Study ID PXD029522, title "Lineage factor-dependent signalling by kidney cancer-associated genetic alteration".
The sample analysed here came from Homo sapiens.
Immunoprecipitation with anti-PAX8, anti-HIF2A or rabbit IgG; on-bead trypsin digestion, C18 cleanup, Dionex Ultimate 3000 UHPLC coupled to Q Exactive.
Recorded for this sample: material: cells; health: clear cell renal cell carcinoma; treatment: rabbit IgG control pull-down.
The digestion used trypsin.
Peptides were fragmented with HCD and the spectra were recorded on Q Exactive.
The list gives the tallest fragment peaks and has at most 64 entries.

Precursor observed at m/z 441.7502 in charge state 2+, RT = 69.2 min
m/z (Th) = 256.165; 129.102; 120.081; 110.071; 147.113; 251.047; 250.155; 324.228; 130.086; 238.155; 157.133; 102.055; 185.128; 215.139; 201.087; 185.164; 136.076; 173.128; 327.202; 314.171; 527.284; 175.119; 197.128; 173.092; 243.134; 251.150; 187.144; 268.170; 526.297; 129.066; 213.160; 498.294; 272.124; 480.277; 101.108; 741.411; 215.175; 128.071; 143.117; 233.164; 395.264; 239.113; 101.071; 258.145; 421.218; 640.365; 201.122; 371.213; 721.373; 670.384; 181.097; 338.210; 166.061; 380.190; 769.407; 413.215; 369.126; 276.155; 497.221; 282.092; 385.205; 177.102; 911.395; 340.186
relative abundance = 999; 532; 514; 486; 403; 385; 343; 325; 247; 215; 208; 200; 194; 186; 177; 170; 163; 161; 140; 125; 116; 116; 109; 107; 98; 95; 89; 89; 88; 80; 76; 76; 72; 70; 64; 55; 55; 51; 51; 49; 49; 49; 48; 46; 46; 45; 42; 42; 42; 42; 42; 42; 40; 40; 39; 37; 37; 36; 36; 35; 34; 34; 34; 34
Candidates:
* IEALPPDK [probable]
Modified residues: none
Mass error: +0.0 ppm
Explained intensity: 23%
Stretches of unproven order: L4-D7
Marked peaks: 101.108 -> imm. K, 102.055 -> imm. E, 129.102 -> y1-H2O, 130.086 -> y1-NH3, 147.113 -> y1, 215.139 -> a2, 243.134 -> b2, 314.171 -> b3, 385.205 -> y7++, 640.365 -> y6, 769.407 -> y7